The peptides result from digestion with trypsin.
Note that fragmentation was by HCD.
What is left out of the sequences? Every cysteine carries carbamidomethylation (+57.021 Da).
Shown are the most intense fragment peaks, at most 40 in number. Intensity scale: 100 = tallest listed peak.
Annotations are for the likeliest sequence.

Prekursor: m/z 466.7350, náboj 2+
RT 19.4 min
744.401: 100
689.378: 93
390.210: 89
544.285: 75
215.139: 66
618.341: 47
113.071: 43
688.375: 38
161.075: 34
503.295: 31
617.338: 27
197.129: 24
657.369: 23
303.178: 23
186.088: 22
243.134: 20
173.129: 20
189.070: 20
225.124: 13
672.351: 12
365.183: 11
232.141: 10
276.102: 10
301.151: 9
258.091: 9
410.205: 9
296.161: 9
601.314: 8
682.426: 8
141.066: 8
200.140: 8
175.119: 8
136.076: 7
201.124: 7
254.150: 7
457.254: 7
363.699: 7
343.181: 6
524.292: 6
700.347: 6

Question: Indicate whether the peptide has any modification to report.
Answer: No, none to report.

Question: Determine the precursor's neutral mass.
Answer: By the relation M = (m/z − 1.00728) × 2, M is 931.455 Da.

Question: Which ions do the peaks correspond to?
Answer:
301.15,y3
457.25,y4
544.29,y5
657.37,y6
744.40,y7
189.07,b2
276.10,b3
186.09,y2-H2O
363.70,y7-H2O^2
258.09,b3-H2O
161.08,a2

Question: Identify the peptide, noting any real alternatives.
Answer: GMSISRPNA, probability 99%

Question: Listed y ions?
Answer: y3, y4, y5, y6 and y7.